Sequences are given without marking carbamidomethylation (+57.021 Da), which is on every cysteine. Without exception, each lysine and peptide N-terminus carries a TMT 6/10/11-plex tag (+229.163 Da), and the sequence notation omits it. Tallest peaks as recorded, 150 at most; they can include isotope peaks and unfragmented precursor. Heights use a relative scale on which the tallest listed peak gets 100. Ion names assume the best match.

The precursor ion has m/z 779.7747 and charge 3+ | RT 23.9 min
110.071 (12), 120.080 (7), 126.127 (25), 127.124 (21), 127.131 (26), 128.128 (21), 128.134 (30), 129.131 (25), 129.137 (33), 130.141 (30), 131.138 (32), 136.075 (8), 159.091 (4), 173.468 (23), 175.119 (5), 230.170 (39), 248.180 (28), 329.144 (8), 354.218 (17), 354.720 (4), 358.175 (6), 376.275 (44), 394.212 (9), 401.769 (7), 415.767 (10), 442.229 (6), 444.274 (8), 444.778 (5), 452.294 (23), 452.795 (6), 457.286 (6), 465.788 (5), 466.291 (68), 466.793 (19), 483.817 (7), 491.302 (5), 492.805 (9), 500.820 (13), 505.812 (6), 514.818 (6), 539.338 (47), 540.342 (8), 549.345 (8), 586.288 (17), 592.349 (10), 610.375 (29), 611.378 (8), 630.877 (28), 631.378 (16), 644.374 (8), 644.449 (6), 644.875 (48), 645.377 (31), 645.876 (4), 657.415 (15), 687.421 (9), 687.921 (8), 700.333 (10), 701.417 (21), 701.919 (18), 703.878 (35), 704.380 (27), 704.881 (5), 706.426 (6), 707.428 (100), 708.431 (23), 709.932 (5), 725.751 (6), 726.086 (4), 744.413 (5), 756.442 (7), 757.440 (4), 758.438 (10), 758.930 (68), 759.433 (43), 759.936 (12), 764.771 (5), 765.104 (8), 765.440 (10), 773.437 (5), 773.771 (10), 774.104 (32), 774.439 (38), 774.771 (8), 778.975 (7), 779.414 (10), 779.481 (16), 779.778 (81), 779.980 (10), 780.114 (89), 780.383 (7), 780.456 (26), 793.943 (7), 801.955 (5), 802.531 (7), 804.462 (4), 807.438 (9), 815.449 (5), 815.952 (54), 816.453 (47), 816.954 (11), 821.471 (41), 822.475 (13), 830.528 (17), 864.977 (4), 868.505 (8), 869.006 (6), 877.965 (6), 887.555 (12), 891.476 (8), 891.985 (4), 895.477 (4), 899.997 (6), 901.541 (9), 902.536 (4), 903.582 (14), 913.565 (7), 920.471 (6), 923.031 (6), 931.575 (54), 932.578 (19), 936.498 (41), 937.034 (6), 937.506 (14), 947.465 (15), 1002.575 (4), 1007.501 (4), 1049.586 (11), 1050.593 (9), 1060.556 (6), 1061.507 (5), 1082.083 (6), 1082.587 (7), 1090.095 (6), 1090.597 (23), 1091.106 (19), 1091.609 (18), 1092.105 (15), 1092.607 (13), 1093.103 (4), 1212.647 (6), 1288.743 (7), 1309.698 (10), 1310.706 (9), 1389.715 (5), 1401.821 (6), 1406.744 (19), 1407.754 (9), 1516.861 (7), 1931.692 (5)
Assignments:
  126.127 reporter
  127.124 reporter
  127.131 reporter
  128.128 reporter
  128.134 reporter
  129.131 reporter
  129.137 reporter
  130.141 reporter
  131.138 reporter
  136.075 immonium Y
  159.091 immonium W
  230.170 tag ion
  354.218 y4^2
  354.720 y4^2 iso1
  358.175 int PPY
  376.275 y1
  415.767 b3^2
  457.286 b4-18^2
  466.291 b4^2
  466.793 b4^2 iso1
  505.812 b5-18^2
  514.818 b5^2
  539.338 y2
  540.342 y2 iso1
  586.288 int PPYID
  610.375 y3
  611.378 y3 iso1
  644.449 b2
  644.875 b7^2
  645.377 b7^2 iso1
  645.876 b7^2 iso2
  700.333 int PPYIDN
  701.417 b8^2
  701.919 b8^2 iso1
  703.878 y10^2
  704.380 y10^2 iso1
  704.881 y10^2 iso2
  707.428 y4
  708.431 y4 iso1
  758.930 b9^2
  759.433 b9^2 iso1
  759.936 b9^2 iso2
  773.771 precursor-18^3
  774.104 precursor-17^3
  774.439 precursor-17^3 iso1
  774.771 precursor-17^3 iso2
  779.778 precursor^3
  780.114 precursor^3 iso1
  802.531 a3
  807.438 b10-17^2
  815.952 b10^2
  816.453 b10^2 iso1
  816.954 b10^2 iso2
  821.471 y5
  822.475 y5 iso1
  830.528 b3
  891.476 b12-17^2
  891.985 b12-17^2 iso1
  899.997 b12^2
  903.582 a4
  913.565 b4-18
  931.575 b4
  932.578 b4 iso1
  936.498 y6
  937.506 y6 iso1
  1049.586 y7
  1050.593 y7 iso1
  1212.647 y8
  1288.743 b7
  1309.698 y9
  1310.706 y9 iso1
  1389.715 y10-17
  1401.821 b8
  1406.744 y10
  1407.754 y10 iso1
  1516.861 b9
Putative peptide: GKWTPPYIDNPAYK
Confidence: secure, 99%
Formula: C103[13C]12H172N21[15N]3O27
Precursor error: -4.9 ppm
Precursor neutral mass: 2336.302 Da
Order not shown by the fragments: G1-K2

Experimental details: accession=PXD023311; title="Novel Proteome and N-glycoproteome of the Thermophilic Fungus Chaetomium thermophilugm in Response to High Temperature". Material from Thermochaetoides thermophila was analysed. Experimental condition: strain: CGMCC 3.17990; material: mycelium; medium: CCM medium; time: 3 days growth; temperature: 30, 50 and 55 °C mixed in one TMT set; fraction: 3. Digestion was done with trypsin. The spectra come from Q Exactive Plus, and fragmentation was by HCD.